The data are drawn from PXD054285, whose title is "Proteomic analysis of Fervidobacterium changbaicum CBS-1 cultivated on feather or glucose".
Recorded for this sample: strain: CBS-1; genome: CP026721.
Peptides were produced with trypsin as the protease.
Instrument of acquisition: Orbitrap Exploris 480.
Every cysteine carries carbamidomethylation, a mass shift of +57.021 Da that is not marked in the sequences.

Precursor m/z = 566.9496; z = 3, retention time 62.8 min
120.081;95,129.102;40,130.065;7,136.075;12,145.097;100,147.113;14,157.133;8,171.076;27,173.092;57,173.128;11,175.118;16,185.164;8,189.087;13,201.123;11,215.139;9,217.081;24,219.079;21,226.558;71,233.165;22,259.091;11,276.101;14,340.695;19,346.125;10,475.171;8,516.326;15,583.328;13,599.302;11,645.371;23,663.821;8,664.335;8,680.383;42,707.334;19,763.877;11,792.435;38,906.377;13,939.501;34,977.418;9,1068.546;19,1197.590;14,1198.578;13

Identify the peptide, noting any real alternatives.
TALSEEEFFENVRK (confidence 99%)

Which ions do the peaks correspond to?
a2 at 145.097, Imm-F at 120.081, b2 at 173.092, y1-H2O at 129.102, y6 at 792.435, y7 at 939.501, int(SE) at 217.081, y5 at 645.371, y8 at 1068.546, y11(2+) at 707.334, y4 at 516.326, y1 at 147.113, y9 at 1197.590, int(SE-CO) at 189.087, int(LS-CO) at 173.128, y12(2+) at 763.877, int(LS) at 201.123, int(EE) at 259.091, y9(2+) at 599.302, int(SEE) at 346.125, int(SEEE) at 475.171, y10(2+) at 663.821

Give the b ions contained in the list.
b2.

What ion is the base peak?
The peak at m/z 145.097 belongs to a2, i.e. the first 2 residues (TA), charge 1+, minus CO.

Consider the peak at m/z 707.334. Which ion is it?
Ion y11(2+) is the peak at m/z 707.334: the last 11 residues (SEEEFFENVRK), charge 2+.